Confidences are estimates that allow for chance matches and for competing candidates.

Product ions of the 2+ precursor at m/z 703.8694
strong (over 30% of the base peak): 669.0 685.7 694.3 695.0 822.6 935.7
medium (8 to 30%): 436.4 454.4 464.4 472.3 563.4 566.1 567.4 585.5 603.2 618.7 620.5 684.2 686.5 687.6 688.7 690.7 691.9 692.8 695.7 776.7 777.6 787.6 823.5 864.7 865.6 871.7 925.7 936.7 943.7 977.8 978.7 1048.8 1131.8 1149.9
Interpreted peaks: 464.4 y4; 563.4 y5; 620.5 y6; 822.6 y8; 935.7 y9; 1048.8 y10; 1149.9 y11; 472.3 b5; 585.5 b6; 787.6 b8; 943.7 b10; 1131.8 b12; 454.4 b5-H2O; 925.7 b10-H2O; 695.0 p-H2O++; 823.5 y8 isotope; 936.7 y9 isotope
Sequence: GTVTIIDSGVGMTR
Probability correct: 99%
Competing matches: none
PTMs: none
Molecular formula: C58H103N17O21S
Calculated monoisotopic mass: 1405.7235 Da
Precursor mass error: +0.5 ppm
Measured neutral mass: 1405.724 Da

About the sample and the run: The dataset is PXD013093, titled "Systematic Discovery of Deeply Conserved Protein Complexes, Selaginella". The sample was prepared from Selaginella moellendorffii. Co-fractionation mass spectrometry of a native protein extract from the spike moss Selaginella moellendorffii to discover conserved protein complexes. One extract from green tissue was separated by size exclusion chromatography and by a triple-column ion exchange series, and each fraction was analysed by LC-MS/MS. Experimental condition: run type: fraction series; material: green tissue; extract: native protein extract, size exclusion chromatography; fraction: SEC fraction 20. Enzymatic digestion was performed using trypsin. Instrument: Orbitrap Fusion Lumos. Fragment m/z values are accurate only to about 0.5.